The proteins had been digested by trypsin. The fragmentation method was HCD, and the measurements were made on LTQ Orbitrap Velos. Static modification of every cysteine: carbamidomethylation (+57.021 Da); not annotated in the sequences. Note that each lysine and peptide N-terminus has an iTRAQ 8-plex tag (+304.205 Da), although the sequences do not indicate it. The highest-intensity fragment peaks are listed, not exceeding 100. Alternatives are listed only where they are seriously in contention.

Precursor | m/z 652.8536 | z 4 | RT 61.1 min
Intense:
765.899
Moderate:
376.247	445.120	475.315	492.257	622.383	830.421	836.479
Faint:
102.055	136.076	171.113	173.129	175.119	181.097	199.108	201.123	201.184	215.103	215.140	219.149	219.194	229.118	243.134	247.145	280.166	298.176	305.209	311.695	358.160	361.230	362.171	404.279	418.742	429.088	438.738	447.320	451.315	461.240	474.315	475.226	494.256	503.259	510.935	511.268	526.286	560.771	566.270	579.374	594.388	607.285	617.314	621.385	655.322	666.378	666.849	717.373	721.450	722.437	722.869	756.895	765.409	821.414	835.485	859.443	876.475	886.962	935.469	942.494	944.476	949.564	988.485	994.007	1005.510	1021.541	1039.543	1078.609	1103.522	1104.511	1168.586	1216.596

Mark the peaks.
y1+ at 175.119 | y4+ at 492.257 | y5+ at 607.285 | y7+ at 876.475 | y7++ at 438.738 | y8+ at 1005.510 | y8++ at 503.259 | y9++ at 560.771 | y10++ at 617.314 | y11++ at 666.849 | y12++ at 717.373 | y13++ at 765.899 | y13+++ at 510.935 | y14++ at 830.421 | y15++ at 886.962 | y16++ at 944.476 | y17++ at 994.007 | b1+ at 376.247 | b2+ at 475.315 | b3+ at 622.383 | b4+ at 721.450 | b5+ at 836.479 | b6+ at 949.564 | b7+ at 1078.609 | y4-NH3+ at 475.226 | y7-NH3+ at 859.443 | y8-NH3+ at 988.485 | y8-H2O++ at 494.256 | y10-NH3+ at 1216.596 | y13-H2O++ at 756.895 | y14-H2O++ at 821.414 | y16-H2O++ at 935.469 | a2+ at 447.320 | a3+ at 594.388 | internal PT-CO at 171.113 | internal TV-CO at 173.129 | internal PT-H2O at 181.097 | internal PT at 199.108 | internal TV at 201.123 | internal VD at 215.103 | internal LE-CO at 215.140 | internal VF-CO at 219.149 | internal DL at 229.118 | internal LE at 243.134 | internal VF at 247.145 | internal PTV-H2O at 280.166 | internal PTV at 298.176 | internal DLE at 358.160 | internal FVD at 362.171 | internal VFVD at 461.240 | internal PTVID at 526.286 | internal PTVIDE at 655.322 | E immonium at 102.055 | Y immonium at 136.076 | intact tag at 305.209 | y13+++ M+1 at 511.268

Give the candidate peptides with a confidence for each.
* AVFVDLEPTVIDEIRN(deam)GPYR 99%